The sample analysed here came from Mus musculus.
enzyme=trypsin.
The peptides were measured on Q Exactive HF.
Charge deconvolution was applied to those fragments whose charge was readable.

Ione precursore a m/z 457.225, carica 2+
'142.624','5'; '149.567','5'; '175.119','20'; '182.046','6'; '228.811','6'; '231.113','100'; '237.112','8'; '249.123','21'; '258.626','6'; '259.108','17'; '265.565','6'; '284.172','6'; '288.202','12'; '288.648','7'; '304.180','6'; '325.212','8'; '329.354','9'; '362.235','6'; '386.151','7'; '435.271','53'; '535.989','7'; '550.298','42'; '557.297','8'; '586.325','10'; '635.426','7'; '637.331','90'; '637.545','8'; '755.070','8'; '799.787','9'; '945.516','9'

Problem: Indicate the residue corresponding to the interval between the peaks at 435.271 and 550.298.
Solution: Here the gap is 115.027, a match for aspartate (D) with its residue mass of 115.027.

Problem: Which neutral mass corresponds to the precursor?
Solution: 912.435 Da, the result of (m/z minus 1.00728) times 2.

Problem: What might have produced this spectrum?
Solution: EFSDFLR
Match confidence: almost certain

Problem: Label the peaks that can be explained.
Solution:
175.119: y1
249.123: a2
259.108: b2-H2O
288.202: y2
435.271: y3
550.298: y4
637.331: y5

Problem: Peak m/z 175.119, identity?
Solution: The peak at m/z 175.119 is the ion y1, which here means the last residue (R), charge 1+.

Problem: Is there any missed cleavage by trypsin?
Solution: No site was missed.

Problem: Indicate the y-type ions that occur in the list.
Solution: y1, y2, y3, y4 and y5.